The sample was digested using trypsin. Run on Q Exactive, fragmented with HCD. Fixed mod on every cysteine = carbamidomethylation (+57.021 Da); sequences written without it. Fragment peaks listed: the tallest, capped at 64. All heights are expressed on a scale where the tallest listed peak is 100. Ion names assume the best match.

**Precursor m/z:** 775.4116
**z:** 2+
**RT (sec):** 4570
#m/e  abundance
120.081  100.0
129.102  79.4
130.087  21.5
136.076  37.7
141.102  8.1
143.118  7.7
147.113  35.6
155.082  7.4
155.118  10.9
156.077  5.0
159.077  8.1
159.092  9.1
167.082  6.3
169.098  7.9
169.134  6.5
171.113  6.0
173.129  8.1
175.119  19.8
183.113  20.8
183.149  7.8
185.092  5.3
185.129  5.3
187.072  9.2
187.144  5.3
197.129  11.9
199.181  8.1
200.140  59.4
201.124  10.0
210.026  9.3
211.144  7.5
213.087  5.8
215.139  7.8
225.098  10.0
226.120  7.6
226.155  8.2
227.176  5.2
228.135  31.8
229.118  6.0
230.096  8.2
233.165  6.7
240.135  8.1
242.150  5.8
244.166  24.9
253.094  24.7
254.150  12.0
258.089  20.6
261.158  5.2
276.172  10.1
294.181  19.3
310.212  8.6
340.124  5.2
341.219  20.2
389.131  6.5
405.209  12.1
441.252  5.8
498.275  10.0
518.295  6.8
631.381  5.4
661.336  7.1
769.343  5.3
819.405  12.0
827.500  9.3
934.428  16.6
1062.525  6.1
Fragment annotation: 120.081 imm F, 129.102 y1-H2O, 130.087 y1-NH3, 136.076 imm Y, 147.113 y1, 159.077 internal SA, 199.181 internal LL-CO, 200.140 a2, 227.176 internal LL, 228.135 b2, 233.165 internal LF-CO, 261.158 internal LF, 276.172 y2-H2O, 294.181 y2, 341.219 b3, 441.252 y3, 498.275 y4, 661.336 y5, 819.405 y7, 934.428 y8, 1062.525 y9
Potential peptides:
* NLLFKDSAYGFFK (confidence 90%)
Modified residues: none; Calculated mass: 1548.7977 Da; Error: +7.1 ppm; Explained intensity: 56%; Order not fixed by the main ion series: N1-L2, S7-A8